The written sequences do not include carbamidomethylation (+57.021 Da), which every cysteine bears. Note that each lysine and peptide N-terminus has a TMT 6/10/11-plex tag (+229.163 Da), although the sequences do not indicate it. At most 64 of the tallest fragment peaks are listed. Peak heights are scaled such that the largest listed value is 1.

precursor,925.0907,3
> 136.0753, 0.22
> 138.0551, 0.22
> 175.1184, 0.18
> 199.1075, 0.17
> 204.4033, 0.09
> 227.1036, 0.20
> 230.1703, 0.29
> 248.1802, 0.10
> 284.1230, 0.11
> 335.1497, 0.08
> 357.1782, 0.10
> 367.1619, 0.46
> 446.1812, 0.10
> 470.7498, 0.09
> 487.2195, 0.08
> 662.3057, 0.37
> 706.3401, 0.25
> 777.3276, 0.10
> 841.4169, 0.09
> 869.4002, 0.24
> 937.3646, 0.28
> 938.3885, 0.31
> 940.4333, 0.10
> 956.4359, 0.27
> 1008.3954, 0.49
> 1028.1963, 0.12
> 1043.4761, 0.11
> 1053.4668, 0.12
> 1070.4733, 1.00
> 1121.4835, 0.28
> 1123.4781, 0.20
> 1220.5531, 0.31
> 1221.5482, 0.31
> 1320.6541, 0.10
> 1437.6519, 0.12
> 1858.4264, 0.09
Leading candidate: SQCTYSNPEGTVVLACDQAQCR (confidence 99%)
Mods: only the fixed ones
Calculated mass: 2772.2468 Da
Precursor error: +1.2 ppm
Matched intensity: 69%
Bonds covered: 12 of 21
From protein: Carboxypeptidase N subunit 2 (CPN2, P22792)
Measured neutral mass: 2772.250 Da
Residues the ladder does not order: S1-T4, P8-V12, Q18-Q20
Peak assignments:
immonium Y: 136.0753
y1: 175.1184
int PE-CO: 199.1075
int PE: 227.1036
intact tag: 230.1703
int PEG: 284.1230
y2: 335.1497
y3-NH3: 446.1812
y5: 662.3057
b4: 706.3401
y6: 777.3276
b5: 869.4002
y7: 937.3646
b6: 956.4359
y8: 1008.3954
b7-NH3: 1053.4668
b7: 1070.4733
y9: 1121.4835
y10: 1220.5531
y10+i: 1221.5482

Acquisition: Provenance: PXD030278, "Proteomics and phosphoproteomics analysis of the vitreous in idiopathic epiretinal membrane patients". Sample origin: Homo sapiens. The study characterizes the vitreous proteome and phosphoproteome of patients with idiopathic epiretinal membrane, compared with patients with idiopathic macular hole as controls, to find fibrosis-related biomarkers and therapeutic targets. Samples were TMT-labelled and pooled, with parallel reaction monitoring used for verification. Sample conditions: material: vitreous humor. Cleaved with trypsin. The mass spectrometer used was Orbitrap Exploris 480, with HCD as the fragmentation method.